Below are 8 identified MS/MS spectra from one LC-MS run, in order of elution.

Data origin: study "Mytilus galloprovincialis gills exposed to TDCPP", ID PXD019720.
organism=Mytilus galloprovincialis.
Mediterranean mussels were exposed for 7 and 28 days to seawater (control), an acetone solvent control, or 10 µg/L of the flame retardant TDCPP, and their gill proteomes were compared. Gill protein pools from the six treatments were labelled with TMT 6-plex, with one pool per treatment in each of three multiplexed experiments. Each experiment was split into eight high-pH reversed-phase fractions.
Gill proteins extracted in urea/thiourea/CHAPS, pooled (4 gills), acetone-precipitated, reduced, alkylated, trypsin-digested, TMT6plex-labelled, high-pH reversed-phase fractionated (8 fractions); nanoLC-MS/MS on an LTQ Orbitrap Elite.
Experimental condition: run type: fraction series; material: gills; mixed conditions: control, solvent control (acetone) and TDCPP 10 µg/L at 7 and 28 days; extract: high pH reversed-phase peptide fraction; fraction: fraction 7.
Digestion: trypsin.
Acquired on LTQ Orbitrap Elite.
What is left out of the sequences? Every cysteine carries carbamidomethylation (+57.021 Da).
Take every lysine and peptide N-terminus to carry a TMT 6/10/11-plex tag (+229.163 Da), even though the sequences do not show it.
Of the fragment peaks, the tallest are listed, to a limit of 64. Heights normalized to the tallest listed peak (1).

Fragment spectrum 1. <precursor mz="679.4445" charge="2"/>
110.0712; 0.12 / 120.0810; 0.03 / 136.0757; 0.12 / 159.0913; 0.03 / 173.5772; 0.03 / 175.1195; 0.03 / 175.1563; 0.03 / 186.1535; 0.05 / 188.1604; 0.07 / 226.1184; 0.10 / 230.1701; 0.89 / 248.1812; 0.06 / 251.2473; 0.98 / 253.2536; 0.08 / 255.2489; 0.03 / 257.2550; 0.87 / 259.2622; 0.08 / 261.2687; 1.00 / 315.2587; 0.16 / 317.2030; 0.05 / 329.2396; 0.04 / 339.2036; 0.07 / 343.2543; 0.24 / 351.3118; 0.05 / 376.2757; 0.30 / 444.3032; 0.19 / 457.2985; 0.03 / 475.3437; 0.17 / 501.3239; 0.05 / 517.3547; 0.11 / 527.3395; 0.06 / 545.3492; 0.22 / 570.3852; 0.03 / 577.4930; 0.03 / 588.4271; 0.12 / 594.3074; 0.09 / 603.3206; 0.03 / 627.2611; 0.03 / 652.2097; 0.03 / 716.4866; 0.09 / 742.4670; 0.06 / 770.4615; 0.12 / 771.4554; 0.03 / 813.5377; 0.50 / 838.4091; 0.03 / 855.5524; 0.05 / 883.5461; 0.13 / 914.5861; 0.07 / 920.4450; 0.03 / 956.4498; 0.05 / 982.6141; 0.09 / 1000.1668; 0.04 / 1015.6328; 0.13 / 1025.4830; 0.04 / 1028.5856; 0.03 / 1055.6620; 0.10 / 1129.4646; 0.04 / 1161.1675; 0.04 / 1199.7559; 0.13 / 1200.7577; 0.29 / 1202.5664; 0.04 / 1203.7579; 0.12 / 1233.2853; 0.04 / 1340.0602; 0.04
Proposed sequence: LTTPQIVK [almost certain]
Error: -0.1 ppm
Explained intensity: 42%
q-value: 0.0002
Peak labels: 230.1701 -> intact tag; 315.2587 -> a1; 339.2036 -> int PQI; 343.2543 -> b1; 376.2757 -> y1; 444.3032 -> b2; 475.3437 -> y2; 517.3547 -> a3; 527.3395 -> b3-H2O; 545.3492 -> b3; 588.4271 -> y3; 716.4866 -> y4; 742.4670 -> a5; 770.4615 -> b5; 813.5377 -> y5; 855.5524 -> a6; 883.5461 -> b6; 914.5861 -> y6; 982.6141 -> b7; 1015.6328 -> y7

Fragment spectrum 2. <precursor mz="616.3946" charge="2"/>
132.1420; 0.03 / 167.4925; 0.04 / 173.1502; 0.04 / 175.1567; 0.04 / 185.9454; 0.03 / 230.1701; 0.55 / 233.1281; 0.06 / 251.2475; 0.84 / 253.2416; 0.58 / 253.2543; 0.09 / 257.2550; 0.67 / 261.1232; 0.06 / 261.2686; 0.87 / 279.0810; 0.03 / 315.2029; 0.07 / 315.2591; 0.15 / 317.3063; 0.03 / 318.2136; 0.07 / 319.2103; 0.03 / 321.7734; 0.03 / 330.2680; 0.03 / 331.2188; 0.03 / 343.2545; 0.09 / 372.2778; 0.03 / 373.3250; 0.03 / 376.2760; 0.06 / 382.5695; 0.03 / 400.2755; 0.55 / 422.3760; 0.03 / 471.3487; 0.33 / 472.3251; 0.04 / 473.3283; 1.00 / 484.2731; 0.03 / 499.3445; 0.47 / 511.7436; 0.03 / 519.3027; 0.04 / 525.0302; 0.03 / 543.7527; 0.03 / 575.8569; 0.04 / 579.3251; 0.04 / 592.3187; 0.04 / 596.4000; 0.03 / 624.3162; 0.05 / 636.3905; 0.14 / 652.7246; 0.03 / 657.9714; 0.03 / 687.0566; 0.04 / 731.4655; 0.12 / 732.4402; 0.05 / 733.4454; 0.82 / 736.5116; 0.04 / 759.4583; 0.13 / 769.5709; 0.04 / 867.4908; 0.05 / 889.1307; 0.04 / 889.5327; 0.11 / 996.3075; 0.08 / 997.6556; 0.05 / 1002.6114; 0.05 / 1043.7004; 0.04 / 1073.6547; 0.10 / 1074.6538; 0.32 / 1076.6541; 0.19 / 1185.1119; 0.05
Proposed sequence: LGVPYPK [almost certain]
Error: +0.4 ppm
Explained intensity: 46%
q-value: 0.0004
Peak labels: 230.1701 -> intact tag; 315.2591 -> a1; 343.2545 -> b1; 372.2778 -> a2; 376.2760 -> y1; 400.2755 -> b2; 471.3487 -> a3; 473.3283 -> y2; 499.3445 -> b3; 596.4000 -> b4; 636.3905 -> y3; 731.4655 -> a5; 733.4454 -> y4; 759.4583 -> b5; 889.5327 -> y6

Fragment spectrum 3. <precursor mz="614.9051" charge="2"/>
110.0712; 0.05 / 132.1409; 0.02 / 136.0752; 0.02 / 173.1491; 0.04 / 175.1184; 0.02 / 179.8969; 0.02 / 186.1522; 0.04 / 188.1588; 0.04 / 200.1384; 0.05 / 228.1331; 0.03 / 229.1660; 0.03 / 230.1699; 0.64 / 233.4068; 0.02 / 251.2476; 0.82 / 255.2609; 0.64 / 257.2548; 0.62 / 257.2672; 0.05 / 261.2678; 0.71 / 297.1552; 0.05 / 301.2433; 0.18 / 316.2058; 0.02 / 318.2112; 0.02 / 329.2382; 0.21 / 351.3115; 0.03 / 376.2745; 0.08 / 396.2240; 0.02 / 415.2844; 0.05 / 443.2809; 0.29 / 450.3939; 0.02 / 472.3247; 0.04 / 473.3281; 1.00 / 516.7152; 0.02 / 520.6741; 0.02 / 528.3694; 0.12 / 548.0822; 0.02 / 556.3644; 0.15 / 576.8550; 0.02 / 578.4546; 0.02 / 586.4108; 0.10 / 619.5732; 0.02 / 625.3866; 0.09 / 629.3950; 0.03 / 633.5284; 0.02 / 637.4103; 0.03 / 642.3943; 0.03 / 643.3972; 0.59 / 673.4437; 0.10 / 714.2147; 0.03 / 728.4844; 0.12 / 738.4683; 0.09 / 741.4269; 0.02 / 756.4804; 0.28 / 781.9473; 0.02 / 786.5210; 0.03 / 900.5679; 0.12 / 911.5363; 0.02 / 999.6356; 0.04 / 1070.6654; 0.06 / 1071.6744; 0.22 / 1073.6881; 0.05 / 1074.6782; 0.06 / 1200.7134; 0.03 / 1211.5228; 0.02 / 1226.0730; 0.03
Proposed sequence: VNISIPK [almost certain]
Error: -0.0 ppm
Explained intensity: 51%
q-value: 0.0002
Peak labels: 200.1384 -> int NI-CO; 228.1331 -> int NI; 230.1699 -> intact tag; 301.2433 -> a1; 329.2382 -> b1; 376.2745 -> y1; 415.2844 -> a2; 443.2809 -> b2; 473.3281 -> y2; 528.3694 -> a3; 556.3644 -> b3; 586.4108 -> y3; 625.3866 -> b4-H2O; 643.3972 -> b4; 673.4437 -> y4; 728.4844 -> a5; 738.4683 -> b5-H2O; 756.4804 -> b5; 786.5210 -> y5; 900.5679 -> y6

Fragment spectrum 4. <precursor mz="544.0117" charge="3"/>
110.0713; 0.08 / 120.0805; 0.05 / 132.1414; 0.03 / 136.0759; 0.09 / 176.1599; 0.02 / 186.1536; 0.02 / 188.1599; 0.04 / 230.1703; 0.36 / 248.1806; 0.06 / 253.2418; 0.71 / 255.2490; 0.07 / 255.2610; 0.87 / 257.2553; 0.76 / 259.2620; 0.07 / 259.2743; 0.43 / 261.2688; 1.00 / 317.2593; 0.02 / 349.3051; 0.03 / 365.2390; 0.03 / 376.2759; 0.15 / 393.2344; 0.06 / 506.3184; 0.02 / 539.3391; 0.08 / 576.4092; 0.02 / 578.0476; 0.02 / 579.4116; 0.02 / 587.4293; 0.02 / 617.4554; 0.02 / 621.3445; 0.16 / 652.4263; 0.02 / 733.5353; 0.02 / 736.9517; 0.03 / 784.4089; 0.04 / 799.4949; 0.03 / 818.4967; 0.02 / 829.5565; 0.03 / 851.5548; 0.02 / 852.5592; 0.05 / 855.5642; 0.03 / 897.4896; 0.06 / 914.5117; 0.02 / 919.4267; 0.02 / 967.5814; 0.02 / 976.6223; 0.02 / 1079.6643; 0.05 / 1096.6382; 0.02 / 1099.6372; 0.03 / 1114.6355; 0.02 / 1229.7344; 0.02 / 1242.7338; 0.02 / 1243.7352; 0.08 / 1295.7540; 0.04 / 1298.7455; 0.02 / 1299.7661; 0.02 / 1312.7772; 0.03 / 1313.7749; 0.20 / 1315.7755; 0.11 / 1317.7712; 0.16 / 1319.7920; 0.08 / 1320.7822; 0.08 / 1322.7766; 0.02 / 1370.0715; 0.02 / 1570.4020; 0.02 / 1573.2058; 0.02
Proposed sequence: YLDYLKK [highly likely]
Error: +1.4 ppm
Explained intensity: 15%
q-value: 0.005
Peak labels: 136.0759 -> imm(Y); 230.1703 -> intact tag; 365.2390 -> a1; 376.2759 -> y1; 393.2344 -> b1; 506.3184 -> b2; 621.3445 -> b3; 733.5353 -> y2; 784.4089 -> b4; 897.4896 -> b5
Likely interfering peptide: KLEFIYK/3 at m/z 543.35, with 539.3391 -> y2; 652.4263 -> y3; 799.4949 -> y4; 829.5565 -> b3; 976.6223 -> b4

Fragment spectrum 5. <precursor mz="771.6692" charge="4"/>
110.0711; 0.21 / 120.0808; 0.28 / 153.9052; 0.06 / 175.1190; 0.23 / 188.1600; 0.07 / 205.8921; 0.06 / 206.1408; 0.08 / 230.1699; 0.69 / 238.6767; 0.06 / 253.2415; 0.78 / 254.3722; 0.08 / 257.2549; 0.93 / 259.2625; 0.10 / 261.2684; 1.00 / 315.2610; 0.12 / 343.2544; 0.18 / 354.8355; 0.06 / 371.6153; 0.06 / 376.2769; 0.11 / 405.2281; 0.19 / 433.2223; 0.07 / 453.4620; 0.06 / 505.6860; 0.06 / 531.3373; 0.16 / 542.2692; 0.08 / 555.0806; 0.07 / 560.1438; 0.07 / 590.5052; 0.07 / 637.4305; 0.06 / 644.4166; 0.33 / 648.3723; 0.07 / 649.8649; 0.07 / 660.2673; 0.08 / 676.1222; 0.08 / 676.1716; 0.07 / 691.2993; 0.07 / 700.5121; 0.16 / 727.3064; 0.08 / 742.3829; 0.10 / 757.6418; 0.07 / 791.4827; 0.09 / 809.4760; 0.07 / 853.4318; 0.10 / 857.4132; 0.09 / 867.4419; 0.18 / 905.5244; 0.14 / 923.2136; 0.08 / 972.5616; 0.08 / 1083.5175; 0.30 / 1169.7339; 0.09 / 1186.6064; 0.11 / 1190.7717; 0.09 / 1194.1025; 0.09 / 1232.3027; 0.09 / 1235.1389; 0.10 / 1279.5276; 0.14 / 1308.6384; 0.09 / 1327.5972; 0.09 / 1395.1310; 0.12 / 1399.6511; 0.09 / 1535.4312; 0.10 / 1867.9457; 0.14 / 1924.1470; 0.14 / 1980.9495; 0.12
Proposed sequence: IKPPMCITKEDTDFSIDVMR [highly likely]
Error: +0.1 ppm
Explained intensity: 24%
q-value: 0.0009
Peak labels: 120.0808 -> imm(F); 175.1190 -> y1; 230.1699 -> intact tag; 315.2610 -> a1; 343.2544 -> b1; 405.2281 -> y3; 700.5121 -> b2; 867.4419 -> y7; 1083.5175 -> y9; 1327.5972 -> y11

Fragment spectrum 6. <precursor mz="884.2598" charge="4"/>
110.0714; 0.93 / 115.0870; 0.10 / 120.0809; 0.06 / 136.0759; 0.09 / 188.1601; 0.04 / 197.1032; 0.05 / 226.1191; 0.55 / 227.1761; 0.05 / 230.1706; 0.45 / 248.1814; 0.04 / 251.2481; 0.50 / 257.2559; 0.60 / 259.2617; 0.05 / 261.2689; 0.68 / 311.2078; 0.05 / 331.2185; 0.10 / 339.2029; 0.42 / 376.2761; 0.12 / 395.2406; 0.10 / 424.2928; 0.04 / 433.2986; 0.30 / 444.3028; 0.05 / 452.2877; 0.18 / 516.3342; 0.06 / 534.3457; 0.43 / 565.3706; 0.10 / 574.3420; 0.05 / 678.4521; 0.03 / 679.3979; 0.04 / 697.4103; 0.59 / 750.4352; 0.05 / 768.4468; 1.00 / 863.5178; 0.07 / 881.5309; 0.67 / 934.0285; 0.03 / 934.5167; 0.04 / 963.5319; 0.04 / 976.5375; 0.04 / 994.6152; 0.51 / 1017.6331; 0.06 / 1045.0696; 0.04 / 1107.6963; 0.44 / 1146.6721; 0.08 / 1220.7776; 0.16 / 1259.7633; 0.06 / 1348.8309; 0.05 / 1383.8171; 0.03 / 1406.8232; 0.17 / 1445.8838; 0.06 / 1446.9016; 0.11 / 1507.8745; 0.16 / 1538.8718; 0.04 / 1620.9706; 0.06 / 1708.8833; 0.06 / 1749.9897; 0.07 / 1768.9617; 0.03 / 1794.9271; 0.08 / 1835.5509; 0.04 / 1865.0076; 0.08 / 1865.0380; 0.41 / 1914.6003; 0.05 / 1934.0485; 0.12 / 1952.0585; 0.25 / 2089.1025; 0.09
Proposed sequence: TITKDELFTIEDSHPQIILIAYTGK [almost certain]
Error: +2.8 ppm
Explained intensity: 76%
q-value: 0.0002
Peak labels: 110.0714 -> imm(H); 120.0809 -> imm(F); 136.0759 -> imm(Y); 226.1191 -> int PQ; 227.1761 -> int II; 230.1706 -> intact tag; 331.2185 -> b1; 339.2029 -> int PQI; 376.2761 -> y1; 433.2986 -> y2; 444.3028 -> b2; 452.2877 -> int PQII; 516.3342 -> y3-H2O; 534.3457 -> y3; 565.3706 -> int PQIIL; 574.3420 -> int TKD; 678.4521 -> int PQIILI; 679.3979 -> y4-H2O; 697.4103 -> y4; 750.4352 -> y5-H2O; 768.4468 -> y5; 863.5178 -> y6-H2O; 881.5309 -> y6; 976.5375 -> b13²⁺; 994.6152 -> y7; 1017.6331 -> b5; 1045.0696 -> b14²⁺; 1107.6963 -> y8; 1146.6721 -> b6; 1220.7776 -> y9; 1259.7633 -> b7; 1348.8309 -> y10; 1406.8232 -> b8; 1445.8838 -> y11; 1507.8745 -> b9; 1620.9706 -> b10; 1749.9897 -> b11; 1865.0380 -> b12; 1934.0485 -> b13-H2O; 1952.0585 -> b13; 2089.1025 -> b14

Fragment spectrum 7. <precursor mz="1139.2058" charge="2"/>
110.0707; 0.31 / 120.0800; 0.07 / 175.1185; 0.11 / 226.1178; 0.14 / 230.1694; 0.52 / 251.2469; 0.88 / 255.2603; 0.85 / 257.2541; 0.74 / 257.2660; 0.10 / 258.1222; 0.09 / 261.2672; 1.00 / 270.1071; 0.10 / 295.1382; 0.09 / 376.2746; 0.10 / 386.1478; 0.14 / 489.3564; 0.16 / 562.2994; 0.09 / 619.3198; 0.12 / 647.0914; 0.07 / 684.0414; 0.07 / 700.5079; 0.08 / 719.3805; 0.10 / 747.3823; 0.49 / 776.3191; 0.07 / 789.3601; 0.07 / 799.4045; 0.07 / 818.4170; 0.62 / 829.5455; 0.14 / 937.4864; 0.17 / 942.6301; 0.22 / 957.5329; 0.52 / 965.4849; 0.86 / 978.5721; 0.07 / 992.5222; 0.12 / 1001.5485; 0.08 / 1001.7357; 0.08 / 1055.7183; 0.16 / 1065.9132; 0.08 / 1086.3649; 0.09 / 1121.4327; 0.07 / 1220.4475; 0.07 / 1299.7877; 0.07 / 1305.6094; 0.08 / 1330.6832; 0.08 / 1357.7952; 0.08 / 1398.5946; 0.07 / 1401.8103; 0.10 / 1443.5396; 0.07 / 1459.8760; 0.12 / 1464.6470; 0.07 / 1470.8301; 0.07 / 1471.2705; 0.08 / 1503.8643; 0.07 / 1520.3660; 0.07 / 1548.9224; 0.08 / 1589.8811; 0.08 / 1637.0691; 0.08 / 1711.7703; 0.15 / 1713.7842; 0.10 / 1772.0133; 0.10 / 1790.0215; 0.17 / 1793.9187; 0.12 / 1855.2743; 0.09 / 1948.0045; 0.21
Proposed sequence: LKELIFQETLDLK [highly likely]
Error: +0.3 ppm
Explained intensity: 14%
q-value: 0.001
Peak labels: 120.0800 -> imm(F); 230.1694 -> intact tag; 376.2746 -> y1; 489.3564 -> y2; 700.5079 -> b2; 829.5455 -> b3; 942.6301 -> b4; 1055.7183 -> b5; 1459.8760 -> b8; 1772.0133 -> b11-NH3
Likely interfering peptide: SSTGGQAFPQCVFDHWAVMPGDPFDSTSKPGEVVTVTR/4 at m/z 1139.06, with 175.1185 -> y1; 562.2994 -> b4; 619.3198 -> b5; 747.3823 -> b6; 818.4170 -> b7; 957.5329 -> y9; 965.4849 -> b8; 1401.8103 -> y11

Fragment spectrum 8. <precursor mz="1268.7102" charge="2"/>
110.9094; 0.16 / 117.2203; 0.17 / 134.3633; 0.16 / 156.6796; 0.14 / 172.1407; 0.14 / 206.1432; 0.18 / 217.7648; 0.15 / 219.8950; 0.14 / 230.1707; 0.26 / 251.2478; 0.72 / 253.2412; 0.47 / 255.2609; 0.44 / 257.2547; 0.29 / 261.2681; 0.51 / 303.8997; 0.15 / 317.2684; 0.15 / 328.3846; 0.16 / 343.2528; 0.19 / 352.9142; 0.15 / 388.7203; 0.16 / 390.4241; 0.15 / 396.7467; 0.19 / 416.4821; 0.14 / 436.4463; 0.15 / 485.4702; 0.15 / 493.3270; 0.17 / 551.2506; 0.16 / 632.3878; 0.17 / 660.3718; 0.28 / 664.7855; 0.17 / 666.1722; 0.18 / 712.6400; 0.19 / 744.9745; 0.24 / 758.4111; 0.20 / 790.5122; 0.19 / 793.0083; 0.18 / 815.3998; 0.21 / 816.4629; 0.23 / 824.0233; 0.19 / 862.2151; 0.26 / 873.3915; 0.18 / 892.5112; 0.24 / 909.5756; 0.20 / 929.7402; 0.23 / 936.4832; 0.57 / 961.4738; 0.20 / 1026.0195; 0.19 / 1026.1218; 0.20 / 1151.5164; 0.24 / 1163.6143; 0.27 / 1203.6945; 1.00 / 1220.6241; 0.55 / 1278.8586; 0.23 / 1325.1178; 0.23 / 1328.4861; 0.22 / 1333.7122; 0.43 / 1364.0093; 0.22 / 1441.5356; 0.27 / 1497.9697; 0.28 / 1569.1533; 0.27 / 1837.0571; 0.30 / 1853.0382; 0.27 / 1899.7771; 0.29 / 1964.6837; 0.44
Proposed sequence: LSETFEVQGIPTLSIVCGK [highly likely]
Error: +1.4 ppm
Explained intensity: 23%
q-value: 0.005
Peak labels: 230.1707 -> intact tag; 343.2528 -> b1; 660.3718 -> b4; 892.5112 -> y6; 936.4832 -> b6; 1163.6143 -> b8; 1203.6945 -> y9; 1220.6241 -> b9; 1333.7122 -> b10